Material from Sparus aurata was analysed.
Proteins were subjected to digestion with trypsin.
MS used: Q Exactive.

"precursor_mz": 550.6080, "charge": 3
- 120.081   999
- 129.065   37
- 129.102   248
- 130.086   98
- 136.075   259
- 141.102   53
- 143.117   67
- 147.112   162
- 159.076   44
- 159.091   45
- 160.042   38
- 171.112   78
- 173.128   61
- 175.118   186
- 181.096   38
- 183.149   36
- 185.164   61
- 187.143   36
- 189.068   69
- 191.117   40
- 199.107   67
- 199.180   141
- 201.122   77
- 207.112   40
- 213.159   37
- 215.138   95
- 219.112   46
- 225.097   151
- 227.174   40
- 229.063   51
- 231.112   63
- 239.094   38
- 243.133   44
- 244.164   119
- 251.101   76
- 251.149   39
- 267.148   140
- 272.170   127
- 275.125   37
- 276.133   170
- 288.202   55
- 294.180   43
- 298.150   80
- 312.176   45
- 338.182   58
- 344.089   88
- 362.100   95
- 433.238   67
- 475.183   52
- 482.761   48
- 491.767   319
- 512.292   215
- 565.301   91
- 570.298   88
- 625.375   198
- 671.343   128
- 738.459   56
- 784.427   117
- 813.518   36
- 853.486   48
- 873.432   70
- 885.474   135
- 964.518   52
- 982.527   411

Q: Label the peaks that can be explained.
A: 147.112: y1 +K; 433.238: y5; 570.298: y6 +H; 671.343: y7 +T; 784.427: y8 +L; 885.474: y9 +T; 982.527: y10 +P; 491.767: y10(2+); 565.301: y11(2+) +F; 129.102: y1-H2O; 130.086: y1-NH3; 201.122: y2-NH3; 964.518: y10-H2O; 482.761: y10-H2O(2+); 129.065: internal-GA; 159.076: internal-TG; 171.112: internal-PT-CO; 181.096: internal-PT-H2O; 187.143: internal-TL-CO; 189.068: internal-GM; 191.117: internal-AF-CO; 199.107: internal-PT; 215.138: internal-TL; 219.112: internal-AF; 276.133: internal-GAF; 120.081: immonium F

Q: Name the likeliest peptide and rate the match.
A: {"GGMGAFFPTLTHTGGAK": "99%"}

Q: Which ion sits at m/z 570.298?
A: At m/z 570.298: y6, corresponding to the last 6 residues (HTGGAK), charge 1+.

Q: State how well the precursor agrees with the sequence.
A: Referenced to the computed m/z of 550.6083, the error is -0.6 ppm.